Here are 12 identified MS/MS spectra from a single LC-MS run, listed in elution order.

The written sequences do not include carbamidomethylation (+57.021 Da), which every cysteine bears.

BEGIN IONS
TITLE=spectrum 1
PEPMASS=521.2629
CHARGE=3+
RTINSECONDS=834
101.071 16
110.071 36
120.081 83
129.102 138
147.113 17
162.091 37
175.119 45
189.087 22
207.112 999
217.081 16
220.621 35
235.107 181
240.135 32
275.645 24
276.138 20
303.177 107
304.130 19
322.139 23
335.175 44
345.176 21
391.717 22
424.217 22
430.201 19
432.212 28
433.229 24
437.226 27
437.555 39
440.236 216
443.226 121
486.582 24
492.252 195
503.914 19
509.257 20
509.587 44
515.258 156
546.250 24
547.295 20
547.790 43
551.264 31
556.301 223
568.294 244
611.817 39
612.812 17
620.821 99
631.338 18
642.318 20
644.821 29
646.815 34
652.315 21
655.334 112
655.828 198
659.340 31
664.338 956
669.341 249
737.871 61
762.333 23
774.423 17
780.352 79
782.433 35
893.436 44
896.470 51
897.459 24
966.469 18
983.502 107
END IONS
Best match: SFSEKSNLTQHQR (0.99)
Explained intensity: 88% | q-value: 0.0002 | Stretches of unproven order: none
Assignments: 175.119 [y1 +R], 303.177 [y2 +Q], 440.236 [y3 +H], 220.621 [y3++], 568.294 [y4 +Q], 669.341 [y5 +T], 335.175 [y5++], 782.433 [y6 +L], 391.717 [y6++], 896.470 [y7 +N], 983.502 [y8 +S], 492.252 [y8++], 556.301 [y9++ +K], 620.821 [y10++ +E], 664.338 [y11++ +S], 443.226 [y11+++], 737.871 [y12++ +F], 235.107 [b2 +SF], 322.139 [b3 +S], 780.352 [b7], 893.436 [b8 +L], 551.264 [y4-NH3], 276.138 [y4-NH3++], 652.315 [y5-NH3], 966.469 [y8-NH3], 547.295 [y9-H2O++], 547.790 [y9-NH3++], 611.817 [y10-H2O++], 655.334 [y11-H2O++], 655.828 [y11-NH3++], 304.130 [b3-H2O], 207.112 [a2], 515.258 [precursor-H2O+++], 189.087 [int SE-CO], 217.081 [int SE], 345.176 [int SEK], 432.212 [int SEKS], 101.071 [imm Q], 110.071 [imm H], 120.081 [imm F], 897.459 [y7 M+1]

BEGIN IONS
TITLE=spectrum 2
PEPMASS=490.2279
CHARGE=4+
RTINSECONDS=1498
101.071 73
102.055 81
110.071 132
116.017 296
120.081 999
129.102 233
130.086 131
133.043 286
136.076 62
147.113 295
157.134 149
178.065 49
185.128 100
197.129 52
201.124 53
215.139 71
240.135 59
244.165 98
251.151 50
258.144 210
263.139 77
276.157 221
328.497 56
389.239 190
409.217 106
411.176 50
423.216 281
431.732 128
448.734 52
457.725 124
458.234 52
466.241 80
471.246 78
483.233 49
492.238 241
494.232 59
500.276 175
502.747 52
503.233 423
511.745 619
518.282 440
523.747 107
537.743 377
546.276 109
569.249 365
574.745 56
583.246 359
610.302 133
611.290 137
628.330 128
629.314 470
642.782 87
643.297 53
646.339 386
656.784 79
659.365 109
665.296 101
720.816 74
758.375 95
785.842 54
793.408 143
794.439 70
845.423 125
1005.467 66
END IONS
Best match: LASHHIGECCFQEIEK (0.99)
Explained intensity: 63% | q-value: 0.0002 | Stretches of unproven order: L1-A2, S3-H4, G7-E8
Assignments: 147.113 [y1 +K], 276.157 [y2 +E], 389.239 [y3 +I], 518.282 [y4 +E], 646.339 [y5 +Q], 793.408 [y6 +F], 185.128 [b2 +LA], 409.217 [b4 +SH], 546.276 [b5 +H], 659.365 [b6 +I], 845.423 [b8 +GE], 423.216 [b8++], 1005.467 [b9 +C], 503.233 [b9++], 583.246 [b10++ +C], 656.784 [b11++ +F], 720.816 [b12++ +Q], 129.102 [y1-H2O], 130.086 [y1-NH3], 258.144 [y2-H2O], 500.276 [y4-H2O], 628.330 [y5-H2O], 629.314 [y5-NH3], 494.232 [b9-H2O++], 157.134 [a2], 244.165 [a3], 251.151 [int HI], 101.071 [imm Q], 102.055 [imm E], 110.071 [imm H], 120.081 [imm F], 133.043 [imm C(cam)]

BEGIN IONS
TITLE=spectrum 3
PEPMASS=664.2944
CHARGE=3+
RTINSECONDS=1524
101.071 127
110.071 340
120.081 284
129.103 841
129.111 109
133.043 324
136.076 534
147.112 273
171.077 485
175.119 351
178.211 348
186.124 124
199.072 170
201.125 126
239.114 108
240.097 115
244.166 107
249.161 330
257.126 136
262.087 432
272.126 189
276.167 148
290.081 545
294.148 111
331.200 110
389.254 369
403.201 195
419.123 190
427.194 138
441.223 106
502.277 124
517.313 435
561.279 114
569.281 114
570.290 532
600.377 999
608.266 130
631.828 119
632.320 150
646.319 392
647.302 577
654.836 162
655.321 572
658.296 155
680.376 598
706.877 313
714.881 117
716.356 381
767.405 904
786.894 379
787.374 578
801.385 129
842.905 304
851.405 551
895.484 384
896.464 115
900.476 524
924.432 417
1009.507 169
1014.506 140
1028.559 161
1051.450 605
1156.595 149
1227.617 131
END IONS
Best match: CEECGKAFNQSYQLTR (0.99)
Explained intensity: 44% | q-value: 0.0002 | Stretches of unproven order: C1-E2, G5-K6
Assignments: 175.119 [y1 +R], 276.167 [y2 +T], 389.254 [y3 +L], 517.313 [y4 +Q], 680.376 [y5 +Y], 767.405 [y6 +S], 895.484 [y7 +Q], 1009.507 [y8 +N], 1156.595 [y9 +F], 1227.617 [y10 +A], 706.877 [y12++ +GK], 786.894 [y13++ +C], 851.405 [y14++ +E], 290.081 [b2 +CE], 419.123 [b3 +E], 186.124 [y3-H2O++], 570.290 [y9-NH3++], 842.905 [y14-NH3++], 133.043 [a1], 262.087 [a2], 658.296 [precursor-H2O+++], 101.071 [imm Q], 120.081 [imm F], 129.111 [imm R], 136.076 [imm Y]

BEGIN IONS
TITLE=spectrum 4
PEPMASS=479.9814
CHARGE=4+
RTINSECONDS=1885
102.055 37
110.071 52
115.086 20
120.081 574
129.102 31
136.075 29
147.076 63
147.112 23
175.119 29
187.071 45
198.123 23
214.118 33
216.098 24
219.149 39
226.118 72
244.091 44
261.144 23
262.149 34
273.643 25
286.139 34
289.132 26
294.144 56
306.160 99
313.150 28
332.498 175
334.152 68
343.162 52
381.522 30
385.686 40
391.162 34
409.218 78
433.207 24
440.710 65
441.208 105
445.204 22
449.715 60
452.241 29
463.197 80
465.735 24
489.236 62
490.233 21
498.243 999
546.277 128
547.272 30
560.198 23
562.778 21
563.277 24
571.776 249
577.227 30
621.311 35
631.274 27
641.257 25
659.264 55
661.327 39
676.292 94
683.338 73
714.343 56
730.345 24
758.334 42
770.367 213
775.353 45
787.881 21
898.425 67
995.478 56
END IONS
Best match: VNEFGEVFPQSHHFSR (0.99)
Explained intensity: 83% | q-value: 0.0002 | Stretches of unproven order: V1-N2, G5-E6
Assignments: 175.119 [y1 +R], 262.149 [y2 +S], 409.218 [y3 +F], 546.277 [y4 +H], 273.643 [y4++], 683.338 [y5 +H], 770.367 [y6 +S], 385.686 [y6++], 898.425 [y7 +Q], 449.715 [y7++], 995.478 [y8 +P], 498.243 [y8++], 332.498 [y8+++], 571.776 [y9++ +F], 381.522 [y9+++], 621.311 [y10++ +V], 714.343 [y12++ +GE], 787.881 [y13++ +F], 214.118 [b2 +VN], 343.162 [b3 +E], 490.233 [b4 +F], 676.292 [b6 +GE], 775.353 [b7 +V], 440.710 [y7-H2O++], 441.208 [y7-NH3++], 489.236 [y8-H2O++], 562.778 [y9-H2O++], 659.264 [b6-NH3], 758.334 [b7-NH3], 187.071 [int GE], 198.123 [int PQ-CO], 216.098 [int QS], 226.118 [int PQ], 244.091 [int NE], 286.139 [int GEV], 313.150 [int PQS], 391.162 [int NEF], 433.207 [int FGEV], 102.055 [imm E], 110.071 [imm H], 120.081 [imm F], 547.272 [y4 M+1], 563.277 [y9-H2O++ M+1]

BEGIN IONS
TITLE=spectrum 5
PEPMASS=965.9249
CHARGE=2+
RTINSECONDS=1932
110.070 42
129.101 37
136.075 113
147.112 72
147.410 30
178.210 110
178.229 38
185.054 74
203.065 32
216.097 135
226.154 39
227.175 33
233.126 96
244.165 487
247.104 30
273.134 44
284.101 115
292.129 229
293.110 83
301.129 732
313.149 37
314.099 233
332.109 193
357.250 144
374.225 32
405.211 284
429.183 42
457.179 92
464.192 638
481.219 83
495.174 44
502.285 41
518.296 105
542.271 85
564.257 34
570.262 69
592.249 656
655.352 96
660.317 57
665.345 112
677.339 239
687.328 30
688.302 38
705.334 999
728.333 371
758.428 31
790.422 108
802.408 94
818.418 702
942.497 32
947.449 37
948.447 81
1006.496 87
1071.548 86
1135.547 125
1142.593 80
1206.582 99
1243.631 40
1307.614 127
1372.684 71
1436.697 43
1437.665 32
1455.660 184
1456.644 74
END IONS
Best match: DSEYETAETM[Oxidation]CQILPK (0.99)
Explained intensity: 24% | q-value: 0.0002 | Stretches of unproven order: D1-S2, T9-M10, C11-I13
Assignments: 147.112 [y1 +K], 244.165 [y2 +P], 357.250 [y3 +L], 758.428 [y6 +CQI], 1006.496 [y8 +TM[Oxidation]], 1135.547 [y9 +E], 1206.582 [y10 +A], 1307.614 [y11 +T], 1436.697 [y12 +E], 203.065 [b2 +DS], 332.109 [b3 +E], 495.174 [b4 +Y], 129.101 [y1-H2O], 226.154 [y2-H2O], 942.497 [y8-CH4SO], 1071.548 [y9-CH4SO], 1142.593 [y10-CH4SO], 1243.631 [y11-CH4SO], 1372.684 [y12-CH4SO], 185.054 [b2-H2O], 314.099 [b3-H2O], 136.075 [imm Y]

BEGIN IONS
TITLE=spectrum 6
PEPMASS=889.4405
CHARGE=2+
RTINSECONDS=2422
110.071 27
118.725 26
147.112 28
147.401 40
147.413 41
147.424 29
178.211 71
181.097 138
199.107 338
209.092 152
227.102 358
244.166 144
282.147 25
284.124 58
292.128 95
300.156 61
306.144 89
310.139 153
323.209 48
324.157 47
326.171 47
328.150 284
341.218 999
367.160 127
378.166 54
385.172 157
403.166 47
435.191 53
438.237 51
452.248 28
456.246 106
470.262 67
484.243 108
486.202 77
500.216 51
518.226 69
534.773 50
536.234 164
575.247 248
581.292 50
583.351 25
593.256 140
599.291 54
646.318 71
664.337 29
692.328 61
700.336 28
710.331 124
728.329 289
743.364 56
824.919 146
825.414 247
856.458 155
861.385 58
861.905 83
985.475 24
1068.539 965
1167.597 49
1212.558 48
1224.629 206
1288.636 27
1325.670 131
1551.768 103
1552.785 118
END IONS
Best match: EPPETGVPDLCLEPPK (0.99)
Explained intensity: 79% | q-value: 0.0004 | Stretches of unproven order: P8-D9, L10-C11
Assignments: 147.112 [y1 +K], 244.166 [y2 +P], 341.218 [y3 +P], 470.262 [y4 +E], 583.351 [y5 +L], 856.458 [y7 +LC], 1068.539 [y9 +PD], 534.773 [y9++], 1167.597 [y10 +V], 1224.629 [y11 +G], 1325.670 [y12 +T], 1551.768 [y14 +PE], 824.919 [y15++ +P], 227.102 [b2 +EP], 324.157 [b3 +P], 710.331 [b7], 323.209 [y3-H2O], 452.248 [y4-H2O], 209.092 [b2-H2O], 306.144 [b3-H2O], 435.191 [b4-H2O], 536.234 [b5-H2O], 593.256 [b6-H2O], 692.328 [b7-H2O], 199.107 [a2], 310.139 [int PET-H2O], 326.171 [int PDL], 328.150 [int PET], 385.172 [int PETG], 403.166 [int CLE], 484.243 [int PETGV], 486.202 [int PDLC], 500.216 [int CLEP], 581.292 [int PPETGV], 599.291 [int PDLCL], 728.329 [int PDLCLE], 825.414 [y15++ M+1], 1552.785 [y14 M+1]

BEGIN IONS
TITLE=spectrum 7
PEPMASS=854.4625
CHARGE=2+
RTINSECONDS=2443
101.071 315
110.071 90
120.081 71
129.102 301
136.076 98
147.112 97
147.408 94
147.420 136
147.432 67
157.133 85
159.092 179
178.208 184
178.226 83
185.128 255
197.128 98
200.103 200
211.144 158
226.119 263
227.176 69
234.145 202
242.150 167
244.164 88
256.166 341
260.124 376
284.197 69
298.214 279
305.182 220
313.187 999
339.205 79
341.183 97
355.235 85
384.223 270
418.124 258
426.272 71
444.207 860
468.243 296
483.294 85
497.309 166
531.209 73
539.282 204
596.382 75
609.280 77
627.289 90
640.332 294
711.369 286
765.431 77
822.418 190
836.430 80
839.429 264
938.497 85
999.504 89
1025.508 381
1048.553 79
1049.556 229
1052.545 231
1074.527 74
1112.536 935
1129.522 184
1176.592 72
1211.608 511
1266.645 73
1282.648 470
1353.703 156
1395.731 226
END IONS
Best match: IAQLAVSWQATAYASK (0.90)
Explained intensity: 57% | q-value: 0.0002 | Stretches of unproven order: I1-A2
Assignments: 147.112 [y1 +K], 234.145 [y2 +S], 305.182 [y3 +A], 468.243 [y4 +Y], 539.282 [y5 +A], 640.332 [y6 +T], 711.369 [y7 +A], 839.429 [y8 +Q], 1025.508 [y9 +W], 1112.536 [y10 +S], 1211.608 [y11 +V], 1282.648 [y12 +A], 1395.731 [y13 +L], 185.128 [b2 +IA], 313.187 [b3 +Q], 426.272 [b4 +L], 497.309 [b5 +A], 596.382 [b6 +V], 129.102 [y1-H2O], 157.133 [a2], 200.103 [int AQ], 242.150 [int QL], 284.197 [int LAV], 384.223 [int AQLA], 101.071 [imm Q], 136.076 [imm Y], 159.092 [imm W]
Further peaks fit a co-eluting peptide: GVVVSTINFSTNVTAAK [z=2] - 256.166 [b3], 355.235 [b4], 938.497 [y9], 1052.545 [y10], 1353.703 [y13]

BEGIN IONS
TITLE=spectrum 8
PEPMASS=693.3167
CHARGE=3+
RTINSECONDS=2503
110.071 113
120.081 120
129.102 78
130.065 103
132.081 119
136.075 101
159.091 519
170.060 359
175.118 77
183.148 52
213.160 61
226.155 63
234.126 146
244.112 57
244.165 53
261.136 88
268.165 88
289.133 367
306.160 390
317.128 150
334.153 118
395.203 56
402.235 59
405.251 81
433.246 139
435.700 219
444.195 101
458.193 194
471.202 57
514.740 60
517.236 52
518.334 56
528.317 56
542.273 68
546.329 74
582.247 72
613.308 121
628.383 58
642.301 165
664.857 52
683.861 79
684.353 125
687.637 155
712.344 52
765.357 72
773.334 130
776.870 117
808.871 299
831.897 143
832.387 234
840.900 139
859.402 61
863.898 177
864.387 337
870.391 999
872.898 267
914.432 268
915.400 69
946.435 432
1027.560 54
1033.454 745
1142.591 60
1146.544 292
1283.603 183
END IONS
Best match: WFQSM[Oxidation]VHIYPCAFYGR (0.99)
Explained intensity: 67% | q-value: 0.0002 | Stretches of unproven order: M5-V6, Y14-G15
Assignments: 175.118 [y1 +R], 395.203 [y3 +YG], 542.273 [y4 +F], 613.308 [y5 +A], 773.334 [y6 +C], 870.391 [y7 +P], 435.700 [y7++], 1033.454 [y8 +Y], 517.236 [y8++], 1146.544 [y9 +I], 1283.603 [y10 +H], 642.301 [y10++], 765.357 [y12++ +M[Oxidation]V], 808.871 [y13++ +S], 872.898 [y14++ +Q], 946.435 [y15++ +F], 334.153 [b2 +WF], 776.870 [y13-CH4SO++], 840.900 [y14-CH4SO++], 863.898 [y14-H2O++], 864.387 [y14-NH3++], 914.432 [y15-CH4SO++], 458.193 [b7-NH3++], 514.740 [b8-NH3++], 306.160 [a2], 687.637 [precursor-NH3+++], 471.202 [int SM[Oxidation]VH], 110.071 [imm H], 120.081 [imm F], 136.075 [imm Y], 159.091 [imm W]

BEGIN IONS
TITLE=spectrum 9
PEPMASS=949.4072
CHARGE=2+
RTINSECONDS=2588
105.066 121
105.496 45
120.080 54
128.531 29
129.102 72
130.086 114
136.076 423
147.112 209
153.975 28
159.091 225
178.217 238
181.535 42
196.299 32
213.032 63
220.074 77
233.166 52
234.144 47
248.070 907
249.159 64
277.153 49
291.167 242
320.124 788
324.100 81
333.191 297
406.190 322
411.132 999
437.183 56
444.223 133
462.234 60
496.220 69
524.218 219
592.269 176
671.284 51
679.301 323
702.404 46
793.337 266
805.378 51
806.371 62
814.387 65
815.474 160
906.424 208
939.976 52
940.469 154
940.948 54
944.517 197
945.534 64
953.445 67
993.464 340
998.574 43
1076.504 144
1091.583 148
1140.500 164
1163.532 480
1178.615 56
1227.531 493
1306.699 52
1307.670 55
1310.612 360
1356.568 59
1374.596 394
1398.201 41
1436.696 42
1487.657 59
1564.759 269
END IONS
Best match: SCYLFSM[Oxidation]SLNSWDGSK (0.99)
Explained intensity: 68% | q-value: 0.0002 | Stretches of unproven order: S1-C2
Assignments: 147.112 [y1 +K], 234.144 [y2 +S], 291.167 [y3 +G], 406.190 [y4 +D], 592.269 [y5 +W], 679.301 [y6 +S], 793.337 [y7 +N], 906.424 [y8 +L], 993.464 [y9 +S], 1140.500 [y10 +M[Oxidation]], 1227.531 [y11 +S], 1374.596 [y12 +F], 1487.657 [y13 +L], 248.070 [b2 +SC], 411.132 [b3 +Y], 524.218 [b4 +L], 671.284 [b5 +F], 129.102 [y1-H2O], 130.086 [y1-NH3], 1076.504 [y10-CH4SO], 1163.532 [y11-CH4SO], 1310.612 [y12-CH4SO], 1356.568 [y12-H2O], 220.074 [a2], 496.220 [a4], 249.159 [int YL-CO], 277.153 [int YL], 324.100 [int CY], 437.183 [int CYL], 120.080 [imm F], 136.076 [imm Y], 159.091 [imm W]

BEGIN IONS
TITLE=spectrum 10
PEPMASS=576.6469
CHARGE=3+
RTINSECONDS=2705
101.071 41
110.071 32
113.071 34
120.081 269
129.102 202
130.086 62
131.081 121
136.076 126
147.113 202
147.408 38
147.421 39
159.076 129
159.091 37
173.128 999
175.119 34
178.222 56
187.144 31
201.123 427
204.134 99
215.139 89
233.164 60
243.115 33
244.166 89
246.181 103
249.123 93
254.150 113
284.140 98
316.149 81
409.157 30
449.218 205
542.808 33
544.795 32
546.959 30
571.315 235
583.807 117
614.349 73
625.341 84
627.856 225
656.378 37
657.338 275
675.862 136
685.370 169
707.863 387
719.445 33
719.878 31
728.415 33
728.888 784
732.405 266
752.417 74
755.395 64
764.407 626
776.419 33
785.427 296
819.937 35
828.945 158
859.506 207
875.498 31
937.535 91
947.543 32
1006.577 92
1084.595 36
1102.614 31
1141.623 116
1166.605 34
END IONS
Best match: ASLSDIGFGKLETYVK (0.99)
Explained intensity: 43% | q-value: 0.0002 | Stretches of unproven order: G9-K10, L11-Y14
Assignments: 147.113 [y1 +K], 246.181 [y2 +V], 752.417 [y6], 937.535 [y8 +GK], 1084.595 [y9 +F], 542.808 [y9++], 1141.623 [y10 +G], 571.315 [y10++], 627.856 [y11++ +I], 685.370 [y12++ +D], 728.888 [y13++ +S], 785.427 [y14++ +L], 828.945 [y15++ +S], 159.076 [b2 +AS], 129.102 [y1-H2O], 130.086 [y1-NH3], 719.878 [y13-H2O++], 776.419 [y14-H2O++], 819.937 [y15-H2O++], 254.150 [b3-H2O], 131.081 [a2], 244.166 [a3], 316.149 [int LSD], 120.081 [imm F], 136.076 [imm Y]

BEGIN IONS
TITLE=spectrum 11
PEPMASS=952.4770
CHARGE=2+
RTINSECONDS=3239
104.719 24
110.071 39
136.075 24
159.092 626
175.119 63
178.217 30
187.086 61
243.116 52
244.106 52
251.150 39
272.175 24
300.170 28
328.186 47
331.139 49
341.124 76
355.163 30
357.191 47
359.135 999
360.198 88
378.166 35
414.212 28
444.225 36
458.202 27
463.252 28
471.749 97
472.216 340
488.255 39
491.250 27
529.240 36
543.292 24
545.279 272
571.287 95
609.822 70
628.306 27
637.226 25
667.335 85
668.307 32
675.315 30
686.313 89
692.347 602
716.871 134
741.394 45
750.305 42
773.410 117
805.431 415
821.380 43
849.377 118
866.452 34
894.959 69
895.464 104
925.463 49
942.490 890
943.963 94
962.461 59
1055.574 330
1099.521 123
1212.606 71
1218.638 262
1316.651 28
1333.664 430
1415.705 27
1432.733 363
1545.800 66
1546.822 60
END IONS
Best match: DGWIVDYIHIFGQGQR (0.99)
Explained intensity: 94% | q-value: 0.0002 | Stretches of unproven order: G14-Q15
Assignments: 175.119 [y1 +R], 360.198 [y3 +GQ], 488.255 [y4 +Q], 545.279 [y5 +G], 692.347 [y6 +F], 805.431 [y7 +I], 942.490 [y8 +H], 471.749 [y8++], 1055.574 [y9 +I], 1218.638 [y10 +Y], 609.822 [y10++], 1333.664 [y11 +D], 667.335 [y11++], 1432.733 [y12 +V], 716.871 [y12++], 773.410 [y13++ +I], 866.452 [y14++ +W], 894.959 [y15++ +G], 359.135 [b3 +DGW], 472.216 [b4 +I], 571.287 [b5 +V], 686.313 [b6 +D], 849.377 [b7 +Y], 962.461 [b8 +I], 1099.521 [b9 +H], 1212.606 [b10 +I], 675.315 [y6-NH3], 925.463 [y8-NH3], 1415.705 [y12-NH3], 341.124 [b3-H2O], 668.307 [b6-H2O], 331.139 [a3], 444.225 [a4], 543.292 [a5], 821.380 [a7], 943.963 [precursor-NH3++], 244.106 [int GW], 251.150 [int IH], 272.175 [int WI-CO], 300.170 [int WI], 328.186 [int IVD], 357.191 [int GWI], 378.166 [int VDY], 414.212 [int YIH], 491.250 [int IVDY], 529.240 [int DYIH], 110.071 [imm H], 136.075 [imm Y], 159.092 [imm W], 895.464 [y15++ M+1]

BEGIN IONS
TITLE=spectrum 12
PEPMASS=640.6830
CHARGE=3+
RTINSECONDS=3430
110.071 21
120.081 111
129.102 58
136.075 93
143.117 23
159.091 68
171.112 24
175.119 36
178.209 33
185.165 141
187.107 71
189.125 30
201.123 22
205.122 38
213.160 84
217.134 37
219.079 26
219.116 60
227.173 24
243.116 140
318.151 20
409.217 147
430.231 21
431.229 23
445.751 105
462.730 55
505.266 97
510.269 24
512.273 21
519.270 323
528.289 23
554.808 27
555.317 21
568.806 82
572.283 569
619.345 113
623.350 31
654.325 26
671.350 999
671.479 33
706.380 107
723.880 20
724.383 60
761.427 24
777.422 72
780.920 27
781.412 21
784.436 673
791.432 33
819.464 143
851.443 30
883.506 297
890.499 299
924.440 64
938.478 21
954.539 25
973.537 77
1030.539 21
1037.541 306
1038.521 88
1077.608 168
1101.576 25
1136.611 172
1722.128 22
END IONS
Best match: VSDKYLLAM[Oxidation]VIVYFSR (0.99)
Explained intensity: 77% | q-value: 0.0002 | Stretches of unproven order: V1-S2, D3-K4, Y5-L6, F14-S15
Assignments: 175.119 [y1 +R], 409.217 [y3 +FS], 572.283 [y4 +Y], 671.350 [y5 +V], 784.436 [y6 +I], 883.506 [y7 +V], 1030.539 [y8 +M[Oxidation]], 1101.576 [y9 +A], 187.107 [b2 +VS], 430.231 [b4 +DK], 706.380 [b6 +YL], 819.464 [b7 +L], 890.499 [b8 +A], 445.751 [b8++], 1037.541 [b9 +M[Oxidation]], 519.270 [b9++], 1136.611 [b10 +V], 568.806 [b10++], 654.325 [y5-NH3], 973.537 [b9-CH4SO], 510.269 [b9-H2O++], 619.345 [precursor-CH4SO+++], 185.165 [int VI-CO], 213.160 [int VI], 219.079 [int AM[Oxidation]], 227.173 [int LL], 318.151 [int AM[Oxidation]V], 431.229 [int LAM[Oxidation]V], 120.081 [imm F], 136.075 [imm Y]

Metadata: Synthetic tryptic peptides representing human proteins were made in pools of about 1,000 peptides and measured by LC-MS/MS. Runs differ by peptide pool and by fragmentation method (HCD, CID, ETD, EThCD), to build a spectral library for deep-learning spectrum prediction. The sample: run type: standard; material: synthetic tryptic peptide pool. Instrument used: Orbitrap Fusion ETD. Fragmentation used: HCD. No biological sample was used; the peptides were synthesised.